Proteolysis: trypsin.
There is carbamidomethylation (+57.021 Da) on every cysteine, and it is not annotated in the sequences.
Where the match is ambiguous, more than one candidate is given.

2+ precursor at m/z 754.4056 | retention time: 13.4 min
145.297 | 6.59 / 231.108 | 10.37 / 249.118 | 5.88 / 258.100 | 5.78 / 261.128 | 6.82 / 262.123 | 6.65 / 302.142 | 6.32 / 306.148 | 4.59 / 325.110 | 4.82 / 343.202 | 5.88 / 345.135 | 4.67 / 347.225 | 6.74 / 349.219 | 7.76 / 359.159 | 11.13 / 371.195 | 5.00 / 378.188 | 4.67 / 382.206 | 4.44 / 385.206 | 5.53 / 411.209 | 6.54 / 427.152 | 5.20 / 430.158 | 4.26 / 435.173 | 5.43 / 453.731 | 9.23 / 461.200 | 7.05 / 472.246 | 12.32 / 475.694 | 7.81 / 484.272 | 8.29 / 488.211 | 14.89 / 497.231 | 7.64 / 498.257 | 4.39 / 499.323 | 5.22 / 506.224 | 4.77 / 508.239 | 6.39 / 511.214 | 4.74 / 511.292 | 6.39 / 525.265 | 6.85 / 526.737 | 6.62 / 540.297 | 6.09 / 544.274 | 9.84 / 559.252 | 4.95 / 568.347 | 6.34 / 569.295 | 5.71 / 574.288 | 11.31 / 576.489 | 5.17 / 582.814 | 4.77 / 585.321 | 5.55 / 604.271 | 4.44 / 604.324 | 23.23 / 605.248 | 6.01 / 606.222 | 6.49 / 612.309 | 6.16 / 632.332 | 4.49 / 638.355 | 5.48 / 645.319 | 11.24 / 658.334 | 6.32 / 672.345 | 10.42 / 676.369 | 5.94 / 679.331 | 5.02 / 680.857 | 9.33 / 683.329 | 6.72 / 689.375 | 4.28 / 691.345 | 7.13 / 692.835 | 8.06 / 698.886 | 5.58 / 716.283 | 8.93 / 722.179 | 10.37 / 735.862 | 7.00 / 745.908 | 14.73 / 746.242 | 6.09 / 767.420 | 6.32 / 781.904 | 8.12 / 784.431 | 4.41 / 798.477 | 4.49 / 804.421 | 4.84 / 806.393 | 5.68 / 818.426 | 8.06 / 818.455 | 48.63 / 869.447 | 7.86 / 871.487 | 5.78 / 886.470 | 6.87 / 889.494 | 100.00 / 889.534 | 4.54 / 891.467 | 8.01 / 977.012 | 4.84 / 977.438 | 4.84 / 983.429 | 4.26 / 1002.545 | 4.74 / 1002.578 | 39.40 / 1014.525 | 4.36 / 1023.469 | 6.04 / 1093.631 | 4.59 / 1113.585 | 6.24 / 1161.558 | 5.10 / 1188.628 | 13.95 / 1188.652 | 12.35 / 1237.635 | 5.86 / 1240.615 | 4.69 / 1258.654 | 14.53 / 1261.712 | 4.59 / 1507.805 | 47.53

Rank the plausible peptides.
FTAGEIATIQELSK
Probability correct: 0.99

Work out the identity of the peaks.
mz,ion
889.494,y8
818.455,y7
1002.578,y9
604.324,y5
488.211,b5-18
1188.652,y11
672.345,b7-18
231.108,b2-18
680.857,y13^2
484.272,int(IQEL)
886.470,b9-18
347.225,y3
302.142,b3-18
1113.585,y10-18
249.118,b2
871.487,y8-18
1161.558,b11
506.224,b5
1014.525,b10-18

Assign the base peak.
The signal at m/z 889.494 is annotated y8: the last 8 residues (ATIQELSK), charge 1+.

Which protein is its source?
Intraflagellar transport-associated protein (Iftap, Q9CQI4), residues 216 to 229.

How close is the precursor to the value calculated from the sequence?
That is an error of +2.4 ppm, since the calculated m/z is 754.4038.